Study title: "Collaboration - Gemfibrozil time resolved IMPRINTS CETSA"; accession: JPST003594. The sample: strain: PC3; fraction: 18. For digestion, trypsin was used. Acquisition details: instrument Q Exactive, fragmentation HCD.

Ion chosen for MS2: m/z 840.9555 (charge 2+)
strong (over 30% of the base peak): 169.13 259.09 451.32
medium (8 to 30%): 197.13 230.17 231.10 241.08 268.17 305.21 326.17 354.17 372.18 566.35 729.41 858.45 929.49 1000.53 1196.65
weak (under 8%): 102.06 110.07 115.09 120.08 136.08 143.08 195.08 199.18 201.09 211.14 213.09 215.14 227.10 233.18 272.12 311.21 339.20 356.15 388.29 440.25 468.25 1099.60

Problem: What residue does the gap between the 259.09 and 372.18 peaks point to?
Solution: The distance between the peaks is 113.09, which fits the residue mass of leucine or isoleucine (L/I), 113.08.

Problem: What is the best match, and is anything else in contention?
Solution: EEIIPVAAEYDK(tmtpro)
Est. probability: 0.99

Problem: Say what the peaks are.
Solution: 102.06 -> a1+; 115.09 -> internal-AA-CO; 136.08 -> imm(Y); 143.08 -> internal-AA; 169.13 -> internal-PV-CO; 197.13 -> internal-PV; 201.09 -> internal-AE; 211.14 -> internal-IP; 231.10 -> a2+; 241.08 -> b2-H2O+; 259.09 -> b2+; 268.17 -> internal-PVA; 272.12 -> internal-AAE; 305.21 -> tag ion; 339.20 -> internal-PVAA; 354.17 -> b3-H2O+; 372.18 -> b3+; 451.32 -> y1+; 468.25 -> internal-PVAAE; 566.35 -> y2+; 729.41 -> y3+; 858.45 -> y4+; 929.49 -> y5+; 1000.53 -> y6+; 1099.60 -> y7+; 1196.65 -> y8+

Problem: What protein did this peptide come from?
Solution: Medium-chain specific acyl-CoA dehydrogenase, mitochondrial (ACADM, P11310), residues 58 to 69.

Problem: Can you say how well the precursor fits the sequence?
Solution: With a calculated m/z of 840.9544, the error comes to +1.3 ppm.

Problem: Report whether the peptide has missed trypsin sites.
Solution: No missed cleavages.

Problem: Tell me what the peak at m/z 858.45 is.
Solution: The annotation at m/z 858.45 is y4+, which stands for the last 4 residues (EYDK), charge 1+.